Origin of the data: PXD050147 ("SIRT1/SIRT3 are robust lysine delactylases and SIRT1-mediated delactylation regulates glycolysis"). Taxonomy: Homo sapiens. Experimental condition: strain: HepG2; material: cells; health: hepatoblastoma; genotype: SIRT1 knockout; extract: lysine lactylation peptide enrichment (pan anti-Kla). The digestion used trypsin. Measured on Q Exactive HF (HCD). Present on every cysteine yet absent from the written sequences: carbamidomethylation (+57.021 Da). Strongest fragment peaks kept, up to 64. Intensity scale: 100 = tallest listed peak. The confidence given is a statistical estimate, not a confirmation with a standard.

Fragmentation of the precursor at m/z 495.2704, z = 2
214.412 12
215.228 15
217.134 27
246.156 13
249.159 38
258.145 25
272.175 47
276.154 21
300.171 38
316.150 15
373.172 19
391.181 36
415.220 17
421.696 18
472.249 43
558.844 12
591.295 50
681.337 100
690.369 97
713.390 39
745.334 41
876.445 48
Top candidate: LWVK(lac)DEK
P(correct): 0.90
Formula: C46H72N10O14; Calculated monoisotopic mass: 988.5229 Da; Error: +3.3 ppm; Bonds covered: 5 of 6; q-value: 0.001; Protein: Kinesin-like protein KIF23 (KIF23, Q02241); Protein positions: 644-650; Species: Homo sapiens
Interpreted peaks: {"258.145": "y2-H2O", "272.175": "a2", "276.154": "y2", "300.171": "b2", "316.150": "int K(lac)D", "373.172": "y3-H2O", "391.181": "y3", "415.220": "int VK(lac)D", "591.295": "y4", "690.369": "y5", "876.445": "y6"}